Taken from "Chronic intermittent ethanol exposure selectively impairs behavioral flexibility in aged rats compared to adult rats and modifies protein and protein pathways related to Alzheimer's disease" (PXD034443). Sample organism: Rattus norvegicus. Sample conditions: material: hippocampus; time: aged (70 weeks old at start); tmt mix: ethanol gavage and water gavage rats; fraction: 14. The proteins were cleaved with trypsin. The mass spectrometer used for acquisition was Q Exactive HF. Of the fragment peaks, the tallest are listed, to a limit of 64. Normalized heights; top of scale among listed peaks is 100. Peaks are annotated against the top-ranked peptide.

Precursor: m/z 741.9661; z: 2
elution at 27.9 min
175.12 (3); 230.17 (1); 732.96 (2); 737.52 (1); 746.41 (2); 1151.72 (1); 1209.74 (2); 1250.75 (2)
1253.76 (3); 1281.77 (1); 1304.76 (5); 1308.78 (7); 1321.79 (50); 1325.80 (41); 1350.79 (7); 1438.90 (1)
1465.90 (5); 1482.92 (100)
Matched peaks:
175.12: y1
732.96: precursor-H2O++
737.52: b1
746.41: y8
1209.74: b7
1482.92: precursor
Putative peptide: (+304.21)-K(+304.21)GSTAVGVR, 0.75; alternatively (+304.21)-K(+304.21)GLSQSVR, 0.15
More than one peptide fits the precursor and some of the fragments.
Measured neutral mass: 1481.918 Da